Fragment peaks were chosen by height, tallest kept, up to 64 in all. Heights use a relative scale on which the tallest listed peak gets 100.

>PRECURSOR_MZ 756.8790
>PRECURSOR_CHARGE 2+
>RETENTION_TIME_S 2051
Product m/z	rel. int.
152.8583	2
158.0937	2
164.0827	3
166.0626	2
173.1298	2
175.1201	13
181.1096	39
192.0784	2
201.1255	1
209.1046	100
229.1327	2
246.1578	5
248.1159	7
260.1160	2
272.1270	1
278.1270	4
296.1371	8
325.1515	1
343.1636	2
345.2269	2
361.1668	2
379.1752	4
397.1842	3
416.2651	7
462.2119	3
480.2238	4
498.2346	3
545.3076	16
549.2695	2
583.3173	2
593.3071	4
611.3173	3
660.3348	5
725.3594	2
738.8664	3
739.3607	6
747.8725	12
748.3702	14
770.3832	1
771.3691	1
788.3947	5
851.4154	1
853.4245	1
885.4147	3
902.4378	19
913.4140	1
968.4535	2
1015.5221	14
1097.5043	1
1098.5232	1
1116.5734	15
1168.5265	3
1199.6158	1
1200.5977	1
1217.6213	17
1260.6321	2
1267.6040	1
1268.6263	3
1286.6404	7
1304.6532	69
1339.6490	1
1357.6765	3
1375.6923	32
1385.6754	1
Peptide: HASTTLNQDEAVAR (firm, 99%)
Molecular formula: C61H101N21O24; Theoretical neutral mass: 1511.7328 Da; Precursor error: +7.0 ppm; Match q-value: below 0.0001; From protein: 97 kDa heat shock protein (101745384, A0A8R2C6R9); Protein positions: 364-377; Neutral mass: 1511.743 Da; Residues whose order the peaks leave open: none
Peak annotations: {"y1": 175.1201, "y2": 246.1578, "y3": 345.2269, "y4": 416.2651, "y5": 545.3076, "y6": 660.3348, "y7": 788.3947, "y8": 902.4378, "y9": 1015.5221, "y10": 1116.5734, "y11": 1217.6213, "y12": 1304.6532, "y13": 1375.6923, "b2": 209.1046, "b3": 296.1371, "b4": 397.1842, "b5": 498.2346, "b6": 611.3173, "b7": 725.3594, "b8": 853.4245, "b9": 968.4535, "b11": 1168.5265, "b12": 1267.6040, "y1-NH3": 158.0937, "y2-NH3": 229.1327, "y7-H2O": 770.3832, "y7-NH3": 771.3691, "y8-NH3": 885.4147, "y11-H2O": 1199.6158, "y11-NH3": 1200.5977, "y12-H2O": 1286.6404, "y13-H2O": 1357.6765, "b3-H2O": 278.1270, "b4-H2O": 379.1752, "b5-H2O": 480.2238, "b6-H2O": 593.3071, "a2": 181.1096, "precursor-H2O++": 747.8725, "precursor-NH3++": 748.3702}

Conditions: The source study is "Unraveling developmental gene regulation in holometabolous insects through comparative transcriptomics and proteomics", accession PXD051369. The analysed material came from Bombyx mori. Sample details: material: whole animal; time: egg, freshly laid (white); stage: egg. Proteolytic enzyme: trypsin. Note that the data were acquired on Orbitrap Exploris 480 with HCD fragmentation.